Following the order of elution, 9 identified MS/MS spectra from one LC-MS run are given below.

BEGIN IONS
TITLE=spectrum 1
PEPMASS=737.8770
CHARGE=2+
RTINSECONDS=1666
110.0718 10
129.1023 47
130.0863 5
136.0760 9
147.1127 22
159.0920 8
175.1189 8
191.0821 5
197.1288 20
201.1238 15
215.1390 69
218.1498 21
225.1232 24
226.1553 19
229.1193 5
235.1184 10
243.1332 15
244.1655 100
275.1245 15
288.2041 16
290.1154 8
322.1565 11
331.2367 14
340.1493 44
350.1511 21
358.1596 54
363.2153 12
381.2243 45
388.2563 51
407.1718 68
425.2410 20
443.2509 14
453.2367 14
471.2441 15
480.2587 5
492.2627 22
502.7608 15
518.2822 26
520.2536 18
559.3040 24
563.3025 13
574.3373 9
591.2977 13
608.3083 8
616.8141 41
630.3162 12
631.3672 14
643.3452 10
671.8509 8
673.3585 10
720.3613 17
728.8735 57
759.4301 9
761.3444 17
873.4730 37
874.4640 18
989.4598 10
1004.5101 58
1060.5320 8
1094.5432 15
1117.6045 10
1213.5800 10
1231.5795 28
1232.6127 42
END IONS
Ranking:
  EIDIMNQLHHPK (firm, 99%)
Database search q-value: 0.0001
Ion assignments: 110.0718 is imm H, 129.1023 is y1-H2O, 130.0863 is y1-NH3, 147.1127 is y1, 201.1238 is internal ID-CO, 215.1390 is a2, 225.1232 is b2-H2O, 226.1553 is y2-H2O, 229.1193 is internal ID, 235.1184 is internal HP, 243.1332 is b2, 244.1655 is y2, 275.1245 is internal HH, 340.1493 is b3-H2O, 358.1596 is b3, 363.2153 is y3-H2O, 381.2243 is y3, 443.2509 is a4, 453.2367 is b4-H2O, 471.2441 is b4, 502.7608 is y8^2, 518.2822 is y4, 559.3040 is y9^2, 608.3083 is y10-NH3^2, 616.8141 is y10^2, 631.3672 is y5, 673.3585 is y11^2, 728.8735 is parent-H2O^2, 759.4301 is y6, 873.4730 is y7, 1004.5101 is y8, 1094.5432 is b9, 1117.6045 is y9, 1213.5800 is b10-H2O, 1231.5795 is b10, 1232.6127 is y10

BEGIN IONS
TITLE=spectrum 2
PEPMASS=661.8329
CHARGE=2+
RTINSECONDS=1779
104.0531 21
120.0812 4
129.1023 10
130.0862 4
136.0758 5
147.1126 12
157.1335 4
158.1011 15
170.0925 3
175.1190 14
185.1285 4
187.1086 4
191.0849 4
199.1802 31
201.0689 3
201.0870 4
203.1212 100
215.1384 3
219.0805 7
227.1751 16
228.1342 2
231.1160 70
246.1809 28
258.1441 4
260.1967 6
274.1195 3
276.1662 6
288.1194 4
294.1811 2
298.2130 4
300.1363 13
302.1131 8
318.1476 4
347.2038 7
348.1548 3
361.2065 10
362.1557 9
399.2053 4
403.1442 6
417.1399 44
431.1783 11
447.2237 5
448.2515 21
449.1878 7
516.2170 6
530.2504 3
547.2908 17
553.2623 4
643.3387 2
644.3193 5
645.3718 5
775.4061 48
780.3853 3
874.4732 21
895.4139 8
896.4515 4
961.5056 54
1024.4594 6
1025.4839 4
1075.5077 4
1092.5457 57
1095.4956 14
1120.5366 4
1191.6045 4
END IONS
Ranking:
  MVMSVNNVTATR (firm, 99%)
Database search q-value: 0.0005
Ion assignments: 104.0531 is imm M, 175.1190 is y1, 187.1086 is internal SV, 191.0849 is internal MS-CO, 201.0689 is internal MS-H2O, 203.1212 is a2, 219.0805 is internal MS, 231.1160 is b2, 276.1662 is y2, 300.1363 is internal VMS-H2O, 318.1476 is internal VMS, 347.2038 is y3, 362.1557 is b3, 431.1783 is b4-H2O, 448.2515 is y4, 449.1878 is b4, 530.2504 is b5-H2O, 775.4061 is y7, 874.4732 is y8, 961.5056 is y9, 1092.5457 is y10, 1191.6045 is y11

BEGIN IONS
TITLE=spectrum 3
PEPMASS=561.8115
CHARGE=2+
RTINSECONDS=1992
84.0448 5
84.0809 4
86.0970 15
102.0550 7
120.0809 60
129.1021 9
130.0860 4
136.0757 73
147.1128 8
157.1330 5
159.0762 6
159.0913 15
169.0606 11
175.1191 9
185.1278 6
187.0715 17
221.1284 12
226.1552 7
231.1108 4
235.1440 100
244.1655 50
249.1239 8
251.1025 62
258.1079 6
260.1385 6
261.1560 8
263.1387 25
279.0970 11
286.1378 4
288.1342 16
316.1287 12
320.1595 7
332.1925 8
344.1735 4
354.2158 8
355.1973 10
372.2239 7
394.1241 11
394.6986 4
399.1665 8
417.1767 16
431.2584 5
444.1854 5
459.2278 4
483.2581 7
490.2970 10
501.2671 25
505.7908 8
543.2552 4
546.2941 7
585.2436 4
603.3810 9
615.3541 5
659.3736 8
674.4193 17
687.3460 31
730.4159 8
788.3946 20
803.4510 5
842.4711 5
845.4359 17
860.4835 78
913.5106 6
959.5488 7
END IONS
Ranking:
  YVGEAITLTR (firm, 99%)
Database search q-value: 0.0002
Ion assignments: 84.0448 is imm E-H2O, 86.0970 is imm L/I, 102.0550 is imm E, 136.0757 is imm Y, 175.1191 is y1, 235.1440 is a2, 258.1079 is internal GEA, 263.1387 is b2, 286.1378 is internal VGE, 320.1595 is b3, 372.2239 is y3-NH3, 490.2970 is y4, 603.3810 is y5, 674.4193 is y6, 842.4711 is y8-H2O, 860.4835 is y8, 959.5488 is y9

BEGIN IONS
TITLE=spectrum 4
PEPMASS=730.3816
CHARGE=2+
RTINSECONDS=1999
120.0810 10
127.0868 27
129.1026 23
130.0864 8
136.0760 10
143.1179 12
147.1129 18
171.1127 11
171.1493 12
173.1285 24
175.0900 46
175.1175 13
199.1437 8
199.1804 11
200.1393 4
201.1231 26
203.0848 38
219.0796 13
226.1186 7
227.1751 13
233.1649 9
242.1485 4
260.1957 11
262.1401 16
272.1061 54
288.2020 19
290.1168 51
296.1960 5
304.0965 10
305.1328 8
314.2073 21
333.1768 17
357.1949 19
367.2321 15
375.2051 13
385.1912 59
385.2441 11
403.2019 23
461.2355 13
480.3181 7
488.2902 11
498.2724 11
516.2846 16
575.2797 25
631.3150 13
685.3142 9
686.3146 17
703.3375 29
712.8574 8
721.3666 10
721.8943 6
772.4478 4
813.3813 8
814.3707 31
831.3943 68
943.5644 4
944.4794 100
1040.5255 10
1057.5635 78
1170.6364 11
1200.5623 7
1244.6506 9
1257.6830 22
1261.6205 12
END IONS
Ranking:
  AMSILIQQNQADK (firm, 99%)
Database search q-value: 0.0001
Ion assignments: 129.1026 is y1-H2O, 130.0864 is y1-NH3, 147.1129 is y1, 173.1285 is internal SI-CO, 175.0900 is a2, 199.1804 is internal IL-CO, 201.1231 is internal SI, 203.0848 is b2, 219.0796 is internal MS, 227.1751 is internal IL, 242.1485 is internal IQ, 262.1401 is y2, 272.1061 is b3-H2O, 290.1168 is b3, 296.1960 is internal SIL-H2O, 314.2073 is internal SIL, 333.1768 is y3, 375.2051 is a4, 385.1912 is b4-H2O, 403.2019 is b4, 461.2355 is y4, 488.2902 is a5, 498.2724 is b5-H2O, 516.2846 is b5, 575.2797 is y5, 686.3146 is y6-NH3, 703.3375 is y6, 813.3813 is y7-H2O, 814.3707 is y7-NH3, 831.3943 is y7, 944.4794 is y8, 1057.5635 is y9, 1257.6830 is y11

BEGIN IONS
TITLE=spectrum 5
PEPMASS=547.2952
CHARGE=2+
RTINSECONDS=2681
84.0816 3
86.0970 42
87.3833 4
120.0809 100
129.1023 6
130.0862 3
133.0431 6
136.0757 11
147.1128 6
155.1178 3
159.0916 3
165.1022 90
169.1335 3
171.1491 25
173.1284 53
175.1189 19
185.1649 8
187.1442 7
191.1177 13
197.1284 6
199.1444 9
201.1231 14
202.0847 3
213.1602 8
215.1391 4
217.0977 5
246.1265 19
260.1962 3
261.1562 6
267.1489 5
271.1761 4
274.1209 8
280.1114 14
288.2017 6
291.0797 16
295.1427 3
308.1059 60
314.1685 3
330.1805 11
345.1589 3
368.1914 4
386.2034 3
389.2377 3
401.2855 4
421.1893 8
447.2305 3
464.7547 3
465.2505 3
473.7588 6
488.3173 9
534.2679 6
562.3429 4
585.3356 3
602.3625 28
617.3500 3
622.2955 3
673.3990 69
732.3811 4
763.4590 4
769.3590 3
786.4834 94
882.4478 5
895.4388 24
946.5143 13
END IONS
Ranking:
  FC[Carbamidomethyl]LANSIIR (firm, 99%)
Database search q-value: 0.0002
Ion assignments: 86.0970 is imm L/I, 120.0809 is imm F, 133.0431 is imm C(cam), 173.1284 is internal SI-CO, 175.1189 is y1, 201.1231 is internal SI, 246.1265 is internal C[Carbamidomethyl]L-CO, 271.1761 is y2-NH3, 274.1209 is internal C[Carbamidomethyl]L, 280.1114 is a2, 288.2017 is y2, 308.1059 is b2, 345.1589 is internal C[Carbamidomethyl]LA, 386.2034 is internal LANS, 401.2855 is y3, 421.1893 is b3, 464.7547 is y8-H2O^2, 465.2505 is y8-NH3^2, 473.7588 is y8^2, 488.3173 is y4, 585.3356 is y5-NH3, 602.3625 is y5, 673.3990 is y6, 786.4834 is y7, 946.5143 is y8

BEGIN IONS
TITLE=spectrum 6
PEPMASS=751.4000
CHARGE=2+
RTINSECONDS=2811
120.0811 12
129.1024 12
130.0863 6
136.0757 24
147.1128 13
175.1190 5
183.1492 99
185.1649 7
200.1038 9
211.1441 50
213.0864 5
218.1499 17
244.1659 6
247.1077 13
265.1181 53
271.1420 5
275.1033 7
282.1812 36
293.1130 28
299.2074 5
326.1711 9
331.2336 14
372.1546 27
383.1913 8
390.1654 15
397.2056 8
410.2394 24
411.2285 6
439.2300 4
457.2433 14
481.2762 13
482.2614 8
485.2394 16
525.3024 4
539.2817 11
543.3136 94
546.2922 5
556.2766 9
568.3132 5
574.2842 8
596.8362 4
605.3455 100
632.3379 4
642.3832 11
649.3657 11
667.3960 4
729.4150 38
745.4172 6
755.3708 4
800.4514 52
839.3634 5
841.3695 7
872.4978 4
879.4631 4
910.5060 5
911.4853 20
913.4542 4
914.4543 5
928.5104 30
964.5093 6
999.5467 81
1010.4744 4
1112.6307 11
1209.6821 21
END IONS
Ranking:
  EYPIAQASVPDIAK (firm, 99%)
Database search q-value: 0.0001
Ion assignments: 129.1024 is y1-H2O, 130.0863 is y1-NH3, 136.0757 is imm Y, 147.1128 is y1, 183.1492 is internal PI-CO, 200.1038 is internal AQ, 211.1441 is internal PI, 213.0864 is internal PD, 218.1499 is y2, 265.1181 is a2, 271.1420 is internal AQA, 275.1033 is b2-H2O, 282.1812 is internal PIA, 293.1130 is b2, 326.1711 is internal PDI, 331.2336 is y3, 372.1546 is b3-H2O, 390.1654 is b3, 397.2056 is internal PDIA, 410.2394 is internal PIAQ, 481.2762 is internal PIAQA, 485.2394 is b4-H2O, 525.3024 is y5-H2O, 543.3136 is y5, 546.2922 is a5, 556.2766 is b5-H2O, 568.3132 is internal PIAQAS, 574.2842 is b5, 596.8362 is y12-NH3^2, 605.3455 is y12^2, 642.3832 is y6, 729.4150 is y7, 755.3708 is b7-H2O, 800.4514 is y8, 910.5060 is y9-H2O, 911.4853 is y9-NH3, 928.5104 is y9, 999.5467 is y10, 1112.6307 is y11, 1209.6821 is y12

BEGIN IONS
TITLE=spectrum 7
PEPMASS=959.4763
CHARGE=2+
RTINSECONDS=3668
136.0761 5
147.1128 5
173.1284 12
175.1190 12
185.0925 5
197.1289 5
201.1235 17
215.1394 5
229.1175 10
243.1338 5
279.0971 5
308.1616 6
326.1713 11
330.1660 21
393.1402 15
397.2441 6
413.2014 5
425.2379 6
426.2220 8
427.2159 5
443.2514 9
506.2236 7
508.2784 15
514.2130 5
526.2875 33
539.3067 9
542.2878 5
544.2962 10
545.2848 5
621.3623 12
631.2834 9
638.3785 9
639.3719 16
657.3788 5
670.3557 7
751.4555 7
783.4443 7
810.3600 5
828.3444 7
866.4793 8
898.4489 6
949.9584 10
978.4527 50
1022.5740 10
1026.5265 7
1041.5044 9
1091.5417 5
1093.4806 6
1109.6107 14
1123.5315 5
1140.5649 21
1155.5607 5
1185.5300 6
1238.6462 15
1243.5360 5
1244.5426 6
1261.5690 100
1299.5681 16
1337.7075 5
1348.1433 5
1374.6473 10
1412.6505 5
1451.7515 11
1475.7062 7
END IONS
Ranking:
  TVELTLPADPANFDSEAK (firm, 99%)
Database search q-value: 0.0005
Ion assignments: 147.1128 is y1, 173.1284 is a2, 197.1289 is internal LT-H2O, 201.1235 is b2, 215.1394 is internal LT, 229.1175 is internal VE, 243.1338 is internal EL, 330.1660 is b3, 425.2379 is b4-H2O, 443.2514 is b4, 526.2875 is b5-H2O, 544.2962 is b5, 631.2834 is y12^2, 639.3719 is b6-H2O, 657.3788 is b6, 810.3600 is y7, 978.4527 is y9, 1093.4806 is y10, 1244.5426 is y12-NH3, 1261.5690 is y12, 1374.6473 is y13, 1475.7062 is y14

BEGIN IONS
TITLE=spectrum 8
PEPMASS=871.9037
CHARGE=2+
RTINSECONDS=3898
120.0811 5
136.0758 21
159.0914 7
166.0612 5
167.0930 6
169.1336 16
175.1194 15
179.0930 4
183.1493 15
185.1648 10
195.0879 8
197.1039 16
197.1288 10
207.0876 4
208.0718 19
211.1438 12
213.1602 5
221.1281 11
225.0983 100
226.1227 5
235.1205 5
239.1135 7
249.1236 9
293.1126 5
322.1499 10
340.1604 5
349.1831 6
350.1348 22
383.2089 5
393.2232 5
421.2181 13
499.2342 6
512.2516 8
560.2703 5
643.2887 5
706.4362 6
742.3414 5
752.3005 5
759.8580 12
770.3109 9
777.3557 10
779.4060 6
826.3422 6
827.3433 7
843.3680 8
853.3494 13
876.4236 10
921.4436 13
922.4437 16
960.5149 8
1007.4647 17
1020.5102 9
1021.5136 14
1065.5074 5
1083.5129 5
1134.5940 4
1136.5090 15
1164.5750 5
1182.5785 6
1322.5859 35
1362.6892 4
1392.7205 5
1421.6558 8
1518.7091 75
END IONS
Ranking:
  SHPVWEMVMNELDR (firm, 99%)
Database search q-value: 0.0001
Ion assignments: 159.0914 is imm W, 169.1336 is internal PV-CO, 175.1194 is y1, 197.1039 is a2, 197.1288 is internal PV, 207.0876 is b2-H2O, 225.0983 is b2, 235.1205 is internal HP, 322.1499 is b3, 383.2089 is internal PVW, 393.2232 is a4, 421.2181 is b4, 512.2516 is internal PVWE, 643.2887 is internal PVWEM, 759.8580 is y12^2, 777.3557 is y6, 876.4236 is y7, 1007.4647 is y8, 1136.5090 is y9, 1322.5859 is y10, 1421.6558 is y11, 1518.7091 is y12

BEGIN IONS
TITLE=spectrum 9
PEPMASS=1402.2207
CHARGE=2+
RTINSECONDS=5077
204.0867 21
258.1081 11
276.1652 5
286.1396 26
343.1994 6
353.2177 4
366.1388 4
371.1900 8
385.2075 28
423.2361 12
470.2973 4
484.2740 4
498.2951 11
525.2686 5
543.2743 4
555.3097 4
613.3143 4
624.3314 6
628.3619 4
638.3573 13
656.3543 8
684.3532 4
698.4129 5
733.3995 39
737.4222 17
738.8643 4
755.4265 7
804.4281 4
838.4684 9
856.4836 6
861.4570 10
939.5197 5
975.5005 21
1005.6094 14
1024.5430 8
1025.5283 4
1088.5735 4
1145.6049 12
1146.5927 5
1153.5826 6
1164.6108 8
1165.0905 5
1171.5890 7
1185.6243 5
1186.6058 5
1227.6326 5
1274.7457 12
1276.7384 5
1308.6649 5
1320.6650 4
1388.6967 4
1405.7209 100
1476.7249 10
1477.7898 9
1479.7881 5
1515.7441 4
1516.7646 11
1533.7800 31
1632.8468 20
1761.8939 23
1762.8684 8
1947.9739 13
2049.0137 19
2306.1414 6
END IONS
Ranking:
  DGIVIGTVTWEVQPYGINGAPNVFTR (firm, 99%)
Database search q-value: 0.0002
Ion assignments: 276.1652 is y2, 286.1396 is b3, 385.2075 is b4, 423.2361 is y3, 470.2973 is a5, 498.2951 is b5, 555.3097 is b6, 628.3619 is a7, 638.3573 is b7-H2O, 656.3543 is b7, 733.3995 is y6, 737.4222 is b8-H2O, 755.4265 is b8, 804.4281 is y7, 838.4684 is b9-H2O, 856.4836 is b9, 861.4570 is y8, 975.5005 is y9, 1024.5430 is b10-H2O, 1088.5735 is y10, 1145.6049 is y11, 1153.5826 is y21^2, 1171.5890 is b11, 1308.6649 is y12, 1388.6967 is y13-NH3, 1405.7209 is y13, 1516.7646 is y14-NH3, 1533.7800 is y14, 1632.8468 is y15, 1761.8939 is y16, 1947.9739 is y17, 2049.0137 is y18, 2306.1414 is y21

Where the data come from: Sample from Psylliodes chrysocephalus. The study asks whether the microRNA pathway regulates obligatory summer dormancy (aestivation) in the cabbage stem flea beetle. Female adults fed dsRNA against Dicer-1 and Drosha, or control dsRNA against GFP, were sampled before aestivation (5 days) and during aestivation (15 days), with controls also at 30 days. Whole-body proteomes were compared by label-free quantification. The peptides come from proteins digested with trypsin. Instrument used: Q Exactive. Fragmentation used: HCD.